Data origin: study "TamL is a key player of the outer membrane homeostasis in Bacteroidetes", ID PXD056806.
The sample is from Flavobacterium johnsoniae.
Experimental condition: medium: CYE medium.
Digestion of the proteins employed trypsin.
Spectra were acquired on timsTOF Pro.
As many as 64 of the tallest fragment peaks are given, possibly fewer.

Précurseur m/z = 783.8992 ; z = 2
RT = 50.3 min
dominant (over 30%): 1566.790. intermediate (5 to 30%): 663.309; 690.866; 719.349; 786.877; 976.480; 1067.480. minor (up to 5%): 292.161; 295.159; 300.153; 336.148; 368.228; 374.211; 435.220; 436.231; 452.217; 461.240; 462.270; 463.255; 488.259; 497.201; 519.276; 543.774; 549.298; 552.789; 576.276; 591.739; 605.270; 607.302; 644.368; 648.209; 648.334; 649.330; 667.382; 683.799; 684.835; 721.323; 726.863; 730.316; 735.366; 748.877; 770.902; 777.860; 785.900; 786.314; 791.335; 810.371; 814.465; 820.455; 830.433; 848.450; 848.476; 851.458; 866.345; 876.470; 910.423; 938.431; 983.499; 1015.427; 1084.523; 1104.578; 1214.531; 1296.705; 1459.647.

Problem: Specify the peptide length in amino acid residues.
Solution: 15 residues.

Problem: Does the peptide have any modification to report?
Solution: No, nothing to report.

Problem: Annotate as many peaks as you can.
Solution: 436.231 y4, 719.349 y7, 976.480 y10, 1104.578 y11, 552.789 y11^2, 690.866 y13^2, 300.153 b3, 648.334 b6, 735.366 b7, 848.450 b8, 605.270 y6-NH3, 830.433 b8-H2O, 820.455 a8, 1566.790 precursor

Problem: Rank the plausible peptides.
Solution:
#1 ADIYKGSIPADFGGR [near certain, 99%]